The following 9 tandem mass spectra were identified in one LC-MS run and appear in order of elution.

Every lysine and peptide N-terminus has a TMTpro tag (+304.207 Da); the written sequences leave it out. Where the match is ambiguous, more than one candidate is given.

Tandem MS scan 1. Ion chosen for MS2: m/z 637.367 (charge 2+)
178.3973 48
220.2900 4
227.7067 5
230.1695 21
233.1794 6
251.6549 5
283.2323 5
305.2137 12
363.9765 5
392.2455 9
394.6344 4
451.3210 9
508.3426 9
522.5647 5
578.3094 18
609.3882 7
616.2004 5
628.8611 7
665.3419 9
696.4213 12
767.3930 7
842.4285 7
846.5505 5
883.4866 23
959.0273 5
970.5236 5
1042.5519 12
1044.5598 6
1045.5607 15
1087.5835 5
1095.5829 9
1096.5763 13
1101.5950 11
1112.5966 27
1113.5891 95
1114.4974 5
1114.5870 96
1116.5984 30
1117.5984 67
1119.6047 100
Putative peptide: SGESTGK 0.90
Ion assignments: 305.2137 -> tag ion, 392.2455 -> b1, 451.3210 -> y1, 508.3426 -> y2, 578.3094 -> b3, 609.3882 -> y3, 665.3419 -> b4, 696.4213 -> y4

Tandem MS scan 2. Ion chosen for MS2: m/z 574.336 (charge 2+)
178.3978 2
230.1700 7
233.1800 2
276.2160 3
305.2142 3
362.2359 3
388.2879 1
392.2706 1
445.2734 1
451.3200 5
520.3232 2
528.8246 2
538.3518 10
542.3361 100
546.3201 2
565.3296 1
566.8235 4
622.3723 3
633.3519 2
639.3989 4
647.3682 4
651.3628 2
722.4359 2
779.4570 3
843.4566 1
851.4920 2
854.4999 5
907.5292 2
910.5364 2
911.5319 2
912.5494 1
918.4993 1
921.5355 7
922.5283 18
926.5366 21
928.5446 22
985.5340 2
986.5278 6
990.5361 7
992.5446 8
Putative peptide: M[+15.9949]GTLLHR 0.90
Ion assignments: 305.2142 -> tag ion, 445.2734 -> b2-64, 538.3518 -> y4, 542.3361 -> precursor-64^2+, 546.3201 -> b3-64, 565.3296 -> precursor-18^2+, 622.3723 -> y5-17, 639.3989 -> y5

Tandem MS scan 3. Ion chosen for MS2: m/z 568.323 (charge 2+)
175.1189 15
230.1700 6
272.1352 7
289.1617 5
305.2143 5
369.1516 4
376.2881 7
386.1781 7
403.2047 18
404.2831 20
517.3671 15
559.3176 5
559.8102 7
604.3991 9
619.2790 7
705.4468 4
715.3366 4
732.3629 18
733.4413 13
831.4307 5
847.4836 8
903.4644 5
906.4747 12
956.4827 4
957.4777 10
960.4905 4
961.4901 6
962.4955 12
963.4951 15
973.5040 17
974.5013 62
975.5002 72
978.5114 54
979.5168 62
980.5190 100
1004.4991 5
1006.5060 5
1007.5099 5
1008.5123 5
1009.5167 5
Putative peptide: VLSENNR 0.99
Ion assignments: 175.1189 -> y1, 272.1352 -> y2-17, 289.1617 -> y2, 305.2143 -> tag ion, 376.2881 -> a1, 386.1781 -> y3-17, 403.2047 -> y3, 404.2831 -> b1, 517.3671 -> b2, 559.3176 -> precursor-18^2+, 559.8102 -> precursor-17^2+, 604.3991 -> b3, 619.2790 -> y5, 705.4468 -> a4, 715.3366 -> y6-17, 732.3629 -> y6, 733.4413 -> b4, 847.4836 -> b5

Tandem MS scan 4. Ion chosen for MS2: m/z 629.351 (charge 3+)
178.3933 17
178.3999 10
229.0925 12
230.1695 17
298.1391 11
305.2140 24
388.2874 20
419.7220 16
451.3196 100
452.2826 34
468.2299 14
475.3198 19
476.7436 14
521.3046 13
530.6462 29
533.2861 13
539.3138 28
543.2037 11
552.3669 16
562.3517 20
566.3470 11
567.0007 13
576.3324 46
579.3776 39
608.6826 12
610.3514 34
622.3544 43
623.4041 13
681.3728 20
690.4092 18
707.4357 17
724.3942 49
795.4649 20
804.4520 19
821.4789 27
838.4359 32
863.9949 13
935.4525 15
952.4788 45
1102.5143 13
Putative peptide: FSANNNLNQQK 0.99
Ion assignments: 229.0925 -> int(NN), 305.2140 -> tag ion, 451.3196 -> y1, 452.2826 -> b1, 521.3046 -> b2-18, 539.3138 -> b2, 562.3517 -> y2-17, 579.3776 -> y2, 610.3514 -> b3, 690.4092 -> y3-17, 707.4357 -> y3, 724.3942 -> b4, 804.4520 -> y4-17, 821.4789 -> y4, 838.4359 -> b5, 935.4525 -> b6-17, 952.4788 -> b6

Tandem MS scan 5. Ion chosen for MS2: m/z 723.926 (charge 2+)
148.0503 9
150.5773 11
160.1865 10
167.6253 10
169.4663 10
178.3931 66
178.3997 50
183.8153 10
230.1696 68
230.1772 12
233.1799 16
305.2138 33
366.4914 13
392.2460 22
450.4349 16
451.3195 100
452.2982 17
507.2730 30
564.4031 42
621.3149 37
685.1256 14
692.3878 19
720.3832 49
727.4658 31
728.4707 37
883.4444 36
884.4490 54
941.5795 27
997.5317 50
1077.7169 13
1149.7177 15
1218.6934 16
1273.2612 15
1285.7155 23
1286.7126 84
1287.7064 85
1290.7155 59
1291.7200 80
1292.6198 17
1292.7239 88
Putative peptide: SDNVYLK 0.99
Ion assignments: 305.2138 -> tag ion, 392.2460 -> b1, 451.3195 -> y1, 507.2730 -> b2, 564.4031 -> y2, 621.3149 -> b3, 692.3878 -> a4, 720.3832 -> b4, 727.4658 -> y3, 883.4444 -> b5

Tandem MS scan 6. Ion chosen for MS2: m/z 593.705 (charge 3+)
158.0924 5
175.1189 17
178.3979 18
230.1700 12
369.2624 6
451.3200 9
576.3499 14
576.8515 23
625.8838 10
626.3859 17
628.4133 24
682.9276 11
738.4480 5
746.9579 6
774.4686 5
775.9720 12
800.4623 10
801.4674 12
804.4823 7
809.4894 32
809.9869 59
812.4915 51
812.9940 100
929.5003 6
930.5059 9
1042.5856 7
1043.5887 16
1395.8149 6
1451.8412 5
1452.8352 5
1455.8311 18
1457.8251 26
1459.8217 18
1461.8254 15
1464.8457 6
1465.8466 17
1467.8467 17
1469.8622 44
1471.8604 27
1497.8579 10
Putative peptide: KIEGDVIQLR 0.90
Ion assignments: 158.0924 -> y1-17, 175.1189 -> y1, 369.2624 -> b1^2+, 576.3499 -> b5^2+, 625.8838 -> b6^2+, 628.4133 -> y5, 800.4623 -> y7, 929.5003 -> y8, 1042.5856 -> y9

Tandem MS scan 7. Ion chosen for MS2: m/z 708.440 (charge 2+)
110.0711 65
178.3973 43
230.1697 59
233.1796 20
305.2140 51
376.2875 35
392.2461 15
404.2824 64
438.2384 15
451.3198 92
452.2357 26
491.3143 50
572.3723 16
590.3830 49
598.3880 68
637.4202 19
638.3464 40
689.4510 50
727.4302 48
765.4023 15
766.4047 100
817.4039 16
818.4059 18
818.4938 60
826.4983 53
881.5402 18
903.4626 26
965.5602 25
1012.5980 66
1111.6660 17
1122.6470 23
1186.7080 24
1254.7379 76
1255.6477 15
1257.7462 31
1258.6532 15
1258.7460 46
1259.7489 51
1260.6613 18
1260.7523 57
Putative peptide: VSVVEFK 0.99
Ion assignments: 305.2140 -> tag ion, 376.2875 -> a1, 404.2824 -> b1, 451.3198 -> y1, 491.3143 -> b2, 572.3723 -> b3-18, 590.3830 -> b3, 598.3880 -> y2, 689.4510 -> b4, 727.4302 -> y3, 818.4938 -> b5, 826.4983 -> y4, 965.5602 -> b6, 1012.5980 -> y6

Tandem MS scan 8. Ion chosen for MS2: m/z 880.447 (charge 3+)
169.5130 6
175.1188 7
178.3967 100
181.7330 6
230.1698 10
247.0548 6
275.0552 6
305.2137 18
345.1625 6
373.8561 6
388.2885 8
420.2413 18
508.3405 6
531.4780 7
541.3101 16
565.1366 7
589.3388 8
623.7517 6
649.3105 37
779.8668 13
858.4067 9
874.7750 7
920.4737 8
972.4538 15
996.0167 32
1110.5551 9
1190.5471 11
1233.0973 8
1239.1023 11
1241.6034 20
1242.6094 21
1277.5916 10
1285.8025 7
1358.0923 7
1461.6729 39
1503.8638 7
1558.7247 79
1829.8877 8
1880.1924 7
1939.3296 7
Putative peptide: DGGDKPPSSAFNFSFNTSR 0.99
Ion assignments: 175.1188 -> y1, 305.2137 -> tag ion, 420.2413 -> b1, 541.3101 -> b5^2+, 649.3105 -> b4, 779.8668 -> y14^2+, 858.4067 -> y7, 874.7750 -> precursor-17^3+, 972.4538 -> y8, 996.0167 -> y15^2+, 1110.5551 -> y18^2+, 1190.5471 -> y10, 1277.5916 -> y11, 1461.6729 -> y13, 1558.7247 -> y14

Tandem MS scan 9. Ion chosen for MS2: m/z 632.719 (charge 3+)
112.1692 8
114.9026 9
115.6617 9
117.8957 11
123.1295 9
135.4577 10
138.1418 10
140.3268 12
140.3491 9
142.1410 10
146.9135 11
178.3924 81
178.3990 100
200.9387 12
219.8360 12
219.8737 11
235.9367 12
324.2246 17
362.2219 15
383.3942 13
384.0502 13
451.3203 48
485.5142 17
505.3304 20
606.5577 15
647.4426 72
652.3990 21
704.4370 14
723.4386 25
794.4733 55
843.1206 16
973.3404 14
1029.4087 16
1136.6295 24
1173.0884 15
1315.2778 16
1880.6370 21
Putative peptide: SLFAALNDLPVK 0.99
Ion assignments: 324.2246 -> y3^2+, 451.3203 -> y1, 505.3304 -> b2, 647.4426 -> y3, 652.3990 -> b3, 723.4386 -> b4, 794.4733 -> b5, 1136.6295 -> b8

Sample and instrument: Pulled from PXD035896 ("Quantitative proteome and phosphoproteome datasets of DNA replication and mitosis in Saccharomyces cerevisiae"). The sample was prepared from Saccharomyces cerevisiae. The study profiles proteome and phosphoproteome changes during S-phase progression and mitotic arrest in budding yeast. Triplicate cultures were synchronized in G1 with alpha factor and released into fresh medium (harvested at 30 and 40 min, early and late S-phase) or into nocodazole (harvested at 90 min, mitotic arrest). Samples were multiplexed with TMT isobaric tags. The sample: strain: W303; material: cells; genotype: wild type; medium: YEPD (yeast extract, peptone, glucose); method: TMT isobaric labelling. The digesting enzyme was trypsin. Frag. method: HCD.